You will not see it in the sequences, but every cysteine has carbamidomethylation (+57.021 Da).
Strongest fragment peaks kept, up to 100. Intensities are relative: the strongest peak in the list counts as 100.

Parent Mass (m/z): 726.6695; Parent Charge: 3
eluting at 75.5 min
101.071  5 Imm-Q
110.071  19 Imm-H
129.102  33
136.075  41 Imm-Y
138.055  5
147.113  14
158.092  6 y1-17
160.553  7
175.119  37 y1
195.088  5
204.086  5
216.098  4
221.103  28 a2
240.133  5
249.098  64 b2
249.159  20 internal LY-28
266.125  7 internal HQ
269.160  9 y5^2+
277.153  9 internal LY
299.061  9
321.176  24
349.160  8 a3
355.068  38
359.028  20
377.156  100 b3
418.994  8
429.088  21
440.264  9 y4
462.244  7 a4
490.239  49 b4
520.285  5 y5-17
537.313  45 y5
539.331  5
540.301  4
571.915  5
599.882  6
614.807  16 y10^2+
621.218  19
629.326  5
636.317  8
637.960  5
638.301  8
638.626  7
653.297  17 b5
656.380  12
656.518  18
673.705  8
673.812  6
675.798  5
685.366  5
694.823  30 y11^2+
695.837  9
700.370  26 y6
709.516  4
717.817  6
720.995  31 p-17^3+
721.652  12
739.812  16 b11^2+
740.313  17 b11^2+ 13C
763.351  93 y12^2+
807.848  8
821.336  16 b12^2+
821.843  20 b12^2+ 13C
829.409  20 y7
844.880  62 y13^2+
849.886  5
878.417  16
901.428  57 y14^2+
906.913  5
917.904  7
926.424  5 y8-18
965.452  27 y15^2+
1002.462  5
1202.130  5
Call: (-17.03)-QHQLYHCQRDEYPPPAR (0.99)
Mods: cyclisation to pyroglutamate on the N-terminus
Calculated mass: 2176.9861 Da
Cleavages seen: 11 of 16
Organism: Homo sapiens
Precursor neutral mass: 2176.987 Da

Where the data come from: In terms of species, the sample is from Homo sapiens. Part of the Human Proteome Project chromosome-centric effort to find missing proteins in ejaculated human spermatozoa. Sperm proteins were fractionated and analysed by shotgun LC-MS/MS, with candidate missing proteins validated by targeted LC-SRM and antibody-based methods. Sample details: material: ejaculated spermatozoa. Digest: trypsin. The data were collected using HCD fragmentation.